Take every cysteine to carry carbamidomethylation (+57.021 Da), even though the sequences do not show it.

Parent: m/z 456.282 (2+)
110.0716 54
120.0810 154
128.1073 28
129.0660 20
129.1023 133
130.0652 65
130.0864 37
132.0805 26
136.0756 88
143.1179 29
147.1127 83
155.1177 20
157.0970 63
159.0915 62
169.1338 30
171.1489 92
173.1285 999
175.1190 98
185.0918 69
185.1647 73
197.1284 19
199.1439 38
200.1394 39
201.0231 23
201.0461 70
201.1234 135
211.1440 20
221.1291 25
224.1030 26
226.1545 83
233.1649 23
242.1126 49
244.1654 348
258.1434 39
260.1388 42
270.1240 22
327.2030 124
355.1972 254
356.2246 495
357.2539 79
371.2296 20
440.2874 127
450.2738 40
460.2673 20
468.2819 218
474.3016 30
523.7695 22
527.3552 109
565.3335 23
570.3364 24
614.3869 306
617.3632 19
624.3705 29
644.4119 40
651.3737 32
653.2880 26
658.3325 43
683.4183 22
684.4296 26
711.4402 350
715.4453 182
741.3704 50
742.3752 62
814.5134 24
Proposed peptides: {"SLPSGILPK": "almost certain, 99%"}
Modified residues: none
Formula: C42H74N10O12
Calculated mass: 910.5488 Da
Intensity explained: 65%
Bonds covered: 6 of 8
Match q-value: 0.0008
Protein: Uncharacterized protein (GEV33_013483, A0A8J6H768)
Residues the ladder does not order: S1-L2, G5-I6
Peak labels:
129.1023 y1-H2O
130.0864 y1-NH3
147.1127 y1
157.0970 internal-PS-CO
173.1285 a2
185.0918 internal-PS
201.1234 b2
211.1440 internal-LP
224.1030 internal-PSG-H2O
226.1545 y2-H2O
242.1126 internal-PSG
244.1654 y2
258.1434 internal-SGI
355.1972 internal-LPSG
356.2246 y7^2+
357.2539 y3
371.2296 internal-SGIL
468.2819 internal-PSGIL
527.3552 y5
565.3335 internal-PSGILP
614.3869 y6
711.4402 y7

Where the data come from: organism=Tenebrio molitor. Sample conditions: material: ovary; time: 1 days post-eclosion. Protease used: trypsin. The instrument in this experiment was Q Exactive HF; ions were fragmented by HCD.